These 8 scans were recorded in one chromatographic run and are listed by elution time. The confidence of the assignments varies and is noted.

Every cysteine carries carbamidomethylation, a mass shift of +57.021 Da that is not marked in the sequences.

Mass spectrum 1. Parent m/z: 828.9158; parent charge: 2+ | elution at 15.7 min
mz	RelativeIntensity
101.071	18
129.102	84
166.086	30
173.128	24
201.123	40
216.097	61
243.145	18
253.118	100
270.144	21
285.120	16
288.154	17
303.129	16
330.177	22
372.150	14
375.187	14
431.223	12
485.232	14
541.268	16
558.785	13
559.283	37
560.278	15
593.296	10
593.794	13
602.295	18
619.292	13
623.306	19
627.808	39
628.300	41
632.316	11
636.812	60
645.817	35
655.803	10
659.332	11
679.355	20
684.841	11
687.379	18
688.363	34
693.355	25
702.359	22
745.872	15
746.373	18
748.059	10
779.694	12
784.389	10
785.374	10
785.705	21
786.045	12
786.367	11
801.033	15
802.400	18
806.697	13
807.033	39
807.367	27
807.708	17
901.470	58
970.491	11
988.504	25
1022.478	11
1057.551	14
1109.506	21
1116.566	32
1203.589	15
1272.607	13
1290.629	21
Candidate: GGKSTQKDVSQSSISF picked at isotope +1
Confidence in the match: 99%
PTMs: none
Monoisotopic mass: 1654.8162 Da
Measured neutral mass: 1655.817 Da (M+1 peak)
Order not shown by the fragments: G1-K3
Ion assignments: 101.07 is imm. Q; 166.09 is y1; 173.13 is int SI-CO; 201.12 is int SI; 216.10 is int SQ; 243.15 is b3; 253.12 is y2; 270.14 is int SSI-H2O; 285.12 is int SQS-H2O; 288.15 is int SSI; 303.13 is int SQS; 330.18 is b4; 375.19 is int SSIS; 431.22 is b5; 541.27 is b6-H2O; 558.79 is b11 2+; 559.28 is b6; 593.30 is b12-H2O 2+; 593.79 is b12-NH3 2+; 602.30 is b12 2+; 636.81 is b13-H2O 2+; 645.82 is b13 2+; 687.38 is b7; 693.36 is b14-H2O 2+; 702.36 is b14 2+; 745.87 is b15 2+; 746.37 is b15 2+ isotope; 784.39 is b8-H2O; 785.37 is b8-NH3; 802.40 is b8; 901.47 is b9; 970.49 is b10-H2O; 988.50 is b10; 1116.57 is b11; 1203.59 is b12; 1272.61 is b13-H2O; 1290.63 is b13

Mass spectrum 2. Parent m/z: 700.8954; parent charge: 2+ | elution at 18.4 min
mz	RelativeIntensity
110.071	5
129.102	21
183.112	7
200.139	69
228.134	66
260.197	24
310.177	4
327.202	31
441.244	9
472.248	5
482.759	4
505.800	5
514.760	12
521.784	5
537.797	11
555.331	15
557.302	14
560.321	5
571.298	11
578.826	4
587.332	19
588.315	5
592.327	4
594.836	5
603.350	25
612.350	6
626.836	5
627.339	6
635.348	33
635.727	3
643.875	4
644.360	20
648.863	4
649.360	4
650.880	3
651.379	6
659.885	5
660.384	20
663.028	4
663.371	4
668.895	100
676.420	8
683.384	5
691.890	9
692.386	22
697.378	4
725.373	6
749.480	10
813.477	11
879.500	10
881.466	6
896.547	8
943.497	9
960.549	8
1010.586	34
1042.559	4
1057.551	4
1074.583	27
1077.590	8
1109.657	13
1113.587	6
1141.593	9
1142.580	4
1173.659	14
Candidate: NLVNFHRM[+15.9949]IKL
Confidence in the match: 99%
PTMs: oxidation on M8
Monoisotopic mass: 1399.7758 Da
Measured neutral mass: 1399.776 Da
Order not shown by the fragments: none
Ion assignments: 110.07 is imm. H; 200.14 is a2; 228.13 is b2; 260.20 is y2; 310.18 is b3-NH3; 327.20 is b3; 441.24 is b4; 505.80 is y8-CH4SO 2+; 514.76 is b8 2+; 537.80 is y8 2+; 555.33 is y9-CH4SO 2+; 560.32 is a5; 571.30 is b9 2+; 587.33 is y9 2+; 588.32 is b5; 626.84 is b10-NH3 2+; 627.34 is b10-NH3 2+ isotope; 635.35 is b10 2+; 643.88 is y10 2+; 668.90 is p-CH4SO 2+; 676.42 is y5; 691.89 is p-H2O 2+; 692.39 is p-NH3 2+; 697.38 is a6; 725.37 is b6; 749.48 is y6-CH4SO; 813.48 is y6; 881.47 is b7; 896.55 is y7-CH4SO; 960.55 is y7; 1010.59 is y8-CH4SO; 1074.58 is y8; 1077.59 is b9-CH4SO; 1109.66 is y9-CH4SO; 1141.59 is b9; 1173.66 is y9

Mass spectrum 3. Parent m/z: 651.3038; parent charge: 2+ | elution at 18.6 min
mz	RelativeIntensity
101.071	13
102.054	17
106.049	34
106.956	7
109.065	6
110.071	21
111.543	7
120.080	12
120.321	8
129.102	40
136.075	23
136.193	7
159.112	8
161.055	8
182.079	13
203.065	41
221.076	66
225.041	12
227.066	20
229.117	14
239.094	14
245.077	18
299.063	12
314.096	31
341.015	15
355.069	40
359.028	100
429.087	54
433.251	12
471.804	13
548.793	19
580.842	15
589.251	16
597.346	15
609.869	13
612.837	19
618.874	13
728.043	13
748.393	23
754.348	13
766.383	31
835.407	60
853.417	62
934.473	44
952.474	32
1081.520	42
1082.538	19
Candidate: VPVHFDASVEDS
Confidence in the match: 99%
PTMs: none
Monoisotopic mass: 1300.5935 Da
Measured neutral mass: 1300.593 Da
Order not shown by the fragments: V1-H4, F5-A7
Ion assignments: 102.05 is imm. E; 106.05 is y1; 110.07 is imm. H; 120.08 is imm. F; 203.07 is y2-H2O; 221.08 is y2; 227.07 is int ED-H2O; 229.12 is int VE; 245.08 is int ED; 433.25 is b4; 589.25 is y6-H2O; 766.38 is b7; 835.41 is b8-H2O; 853.42 is b8; 934.47 is b9-H2O; 952.47 is b9; 1081.52 is b10

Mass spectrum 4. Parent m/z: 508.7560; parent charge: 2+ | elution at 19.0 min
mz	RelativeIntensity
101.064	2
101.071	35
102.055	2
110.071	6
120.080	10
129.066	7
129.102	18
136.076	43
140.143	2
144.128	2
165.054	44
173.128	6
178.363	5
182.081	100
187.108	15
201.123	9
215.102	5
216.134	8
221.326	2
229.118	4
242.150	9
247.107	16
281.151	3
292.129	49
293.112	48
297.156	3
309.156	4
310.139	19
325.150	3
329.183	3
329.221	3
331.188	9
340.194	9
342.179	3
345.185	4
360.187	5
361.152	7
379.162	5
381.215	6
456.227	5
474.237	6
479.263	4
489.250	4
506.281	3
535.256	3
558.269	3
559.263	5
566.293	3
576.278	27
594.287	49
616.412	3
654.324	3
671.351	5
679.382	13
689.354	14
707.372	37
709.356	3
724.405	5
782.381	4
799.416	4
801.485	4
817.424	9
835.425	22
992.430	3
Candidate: SKGSFSIQY
Confidence in the match: 99%
PTMs: none
Monoisotopic mass: 1015.4975 Da
Measured neutral mass: 1015.497 Da
Order not shown by the fragments: S1-K2, G3-S4, F5-S6
Ion assignments: 101.07 is imm. Q; 120.08 is imm. F; 136.08 is imm. Y; 173.13 is int SI-CO; 182.08 is y1; 201.12 is int SI; 216.13 is b2; 242.15 is int IQ; 292.13 is y2-H2O; 293.11 is y2-NH3; 310.14 is y2; 329.18 is int SIQ; 342.18 is b4-H2O; 345.19 is b7-H2O 2+; 360.19 is b4; 379.16 is int GSFS; 566.29 is a6; 576.28 is b6-H2O; 594.29 is b6; 689.35 is b7-H2O; 707.37 is b7; 817.42 is b8-H2O; 835.43 is b8

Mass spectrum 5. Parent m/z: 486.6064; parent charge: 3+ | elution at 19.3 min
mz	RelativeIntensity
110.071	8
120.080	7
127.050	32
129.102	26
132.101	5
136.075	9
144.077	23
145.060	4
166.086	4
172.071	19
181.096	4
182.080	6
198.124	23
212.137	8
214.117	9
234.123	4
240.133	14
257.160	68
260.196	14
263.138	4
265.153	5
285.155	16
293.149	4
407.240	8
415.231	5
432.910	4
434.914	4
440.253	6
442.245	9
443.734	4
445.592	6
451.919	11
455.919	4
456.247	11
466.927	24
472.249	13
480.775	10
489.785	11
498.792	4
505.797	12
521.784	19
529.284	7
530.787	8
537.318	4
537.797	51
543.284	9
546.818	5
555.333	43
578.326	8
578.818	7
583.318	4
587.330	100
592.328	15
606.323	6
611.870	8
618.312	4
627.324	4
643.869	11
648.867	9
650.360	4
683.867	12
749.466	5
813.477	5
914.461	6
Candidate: GNLVNFHRM[+15.9949]IKL
Confidence in the match: 90%
Not ruled out: GNLVNFH[+15.9949]RMIKL, 10%
The fragments leave the site open.
PTMs: oxidation on M9
Monoisotopic mass: 1456.7973 Da
Measured neutral mass: 1456.797 Da
Order not shown by the fragments: G1-N2, H7-I10
Ion assignments, assuming the first: 110.07 is imm. H; 120.08 is imm. F; 132.10 is y1; 144.08 is a2; 172.07 is b2; 214.12 is int VN; 257.16 is a3; 260.20 is y2; 285.16 is b3; 407.24 is y6 2+; 480.78 is y7 2+; 505.80 is y8-CH4SO 2+; 529.28 is y8-NH3 2+; 537.80 is y8 2+; 555.33 is y9-CH4SO 2+; 578.82 is y9-NH3 2+; 587.33 is y9 2+; 611.87 is y10-CH4SO 2+; 627.32 is b6-H2O; 643.87 is y10 2+; 813.48 is y6

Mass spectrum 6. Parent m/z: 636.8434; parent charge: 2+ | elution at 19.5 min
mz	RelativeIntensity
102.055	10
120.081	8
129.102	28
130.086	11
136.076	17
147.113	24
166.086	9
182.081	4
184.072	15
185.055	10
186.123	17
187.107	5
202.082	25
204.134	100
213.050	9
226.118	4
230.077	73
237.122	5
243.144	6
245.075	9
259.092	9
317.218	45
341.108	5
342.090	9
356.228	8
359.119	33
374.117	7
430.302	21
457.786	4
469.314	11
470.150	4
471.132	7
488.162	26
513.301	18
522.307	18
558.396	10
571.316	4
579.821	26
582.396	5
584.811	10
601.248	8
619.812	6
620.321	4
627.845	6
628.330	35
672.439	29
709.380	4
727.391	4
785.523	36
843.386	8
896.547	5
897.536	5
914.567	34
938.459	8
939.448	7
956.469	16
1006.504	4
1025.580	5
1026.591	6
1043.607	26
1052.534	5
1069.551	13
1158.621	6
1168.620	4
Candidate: no reliable match
Measured neutral mass: 1271.672 Da

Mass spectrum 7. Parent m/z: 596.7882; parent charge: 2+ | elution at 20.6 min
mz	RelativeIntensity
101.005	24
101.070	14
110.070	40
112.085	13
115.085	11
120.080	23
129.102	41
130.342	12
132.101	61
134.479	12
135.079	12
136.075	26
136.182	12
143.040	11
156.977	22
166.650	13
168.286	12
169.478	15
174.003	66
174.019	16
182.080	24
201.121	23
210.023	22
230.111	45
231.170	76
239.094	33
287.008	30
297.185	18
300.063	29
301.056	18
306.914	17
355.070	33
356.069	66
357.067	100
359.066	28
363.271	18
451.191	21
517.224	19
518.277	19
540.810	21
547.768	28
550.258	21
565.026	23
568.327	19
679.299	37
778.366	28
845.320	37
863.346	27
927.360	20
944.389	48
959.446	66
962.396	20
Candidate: LSSNDDSGSVVL
Confidence in the match: 90%
PTMs: none
Monoisotopic mass: 1191.5619 Da
Measured neutral mass: 1191.562 Da
Order not shown by the fragments: L1-S2, S3-D5, D6-S9
Ion assignments: 132.10 is y1; 201.12 is b2; 231.17 is y2; 517.22 is b5; 845.32 is b9-H2O; 863.35 is b9; 944.39 is b10-H2O; 962.40 is b10

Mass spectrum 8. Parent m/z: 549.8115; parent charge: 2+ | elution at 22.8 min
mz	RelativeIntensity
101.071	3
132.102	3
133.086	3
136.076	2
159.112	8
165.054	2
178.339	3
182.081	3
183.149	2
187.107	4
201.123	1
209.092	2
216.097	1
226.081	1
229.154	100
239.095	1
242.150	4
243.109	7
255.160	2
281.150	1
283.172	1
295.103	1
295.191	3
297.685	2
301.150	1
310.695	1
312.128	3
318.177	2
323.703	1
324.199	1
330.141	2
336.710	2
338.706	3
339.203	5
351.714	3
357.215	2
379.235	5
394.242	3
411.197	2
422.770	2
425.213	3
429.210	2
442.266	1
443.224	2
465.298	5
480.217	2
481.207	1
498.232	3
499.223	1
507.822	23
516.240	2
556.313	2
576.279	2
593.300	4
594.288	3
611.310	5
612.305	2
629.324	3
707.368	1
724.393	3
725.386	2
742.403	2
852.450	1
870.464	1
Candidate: SVNQSLLQPL
Confidence in the match: 99%
PTMs: none
Monoisotopic mass: 1097.6081 Da
Measured neutral mass: 1097.608 Da
Order not shown by the fragments: S1-V2
Ion assignments: 101.07 is imm. Q; 132.10 is y1; 159.11 is a2; 187.11 is b2; 201.12 is int SL; 216.10 is int QS; 229.15 is y2; 242.15 is int LQ; 243.11 is int NQ; 301.15 is b3; 312.13 is int NQS-H2O; 330.14 is int NQS; 339.20 is y3-H2O; 357.22 is y3; 411.20 is b4-H2O; 429.21 is b4; 442.27 is int QSLL; 443.22 is int NQSL; 498.23 is b5-H2O; 516.24 is b5; 611.31 is b6-H2O; 629.32 is b6; 724.39 is b7-H2O; 725.39 is b7-NH3; 742.40 is b7; 852.45 is b8-H2O; 870.46 is b8

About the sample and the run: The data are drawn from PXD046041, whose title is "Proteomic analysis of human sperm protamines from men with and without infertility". The sample originates from Homo sapiens. The study assesses protamine isoforms and post-translational modifications in human sperm to find how they differ in infertile men with reduced sperm motility or low sperm count. Sperm from fertile normozoospermic men, infertile asthenozoospermic men and infertile oligoasthenoteratozoospermic men were analysed by top-down and bottom-up LC-MS. These bottom-up runs digest gel-isolated protamine bands with trypsin, chymotrypsin or elastase. Experimental condition: material: sperm; extract: acid-extracted protamines, gel bands of protamine 1 and 2. Protease used: chymotrypsin. The instrument used was Orbitrap Fusion Lumos.